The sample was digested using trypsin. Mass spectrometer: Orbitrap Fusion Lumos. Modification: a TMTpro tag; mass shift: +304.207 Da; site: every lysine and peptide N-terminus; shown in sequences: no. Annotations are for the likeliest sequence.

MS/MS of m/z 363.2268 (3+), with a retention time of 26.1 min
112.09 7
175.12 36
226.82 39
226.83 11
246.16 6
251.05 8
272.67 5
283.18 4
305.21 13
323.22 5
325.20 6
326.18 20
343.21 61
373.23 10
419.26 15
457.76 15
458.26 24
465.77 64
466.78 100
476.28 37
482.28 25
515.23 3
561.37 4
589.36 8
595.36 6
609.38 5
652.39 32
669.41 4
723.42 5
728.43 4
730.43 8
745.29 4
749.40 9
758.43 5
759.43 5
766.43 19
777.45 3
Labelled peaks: imm. R-NH3 112.09, y1 175.12, y2 246.16, cleaved tag 305.21, y3-H2O 325.20, y3-NH3 326.18, y3 343.21, b4++ 373.23, b1 419.26, b2-H2O 458.26, b2 476.28, y4-NH3 482.28, a3 561.37, b3 589.36, y5-NH3 595.36, y6-NH3 652.39, y6 669.41, b4-NH3 728.43
Top candidate: NGLRPAR
P(correct): 99%
Could also be: none
Molecular formula: C40[13C]7H83N15[15N]2O12; Mass error: +0.3 ppm; Bond coverage: 6 of 6; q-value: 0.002; Measured neutral mass: 1086.659 Da; Stretches of unproven order: none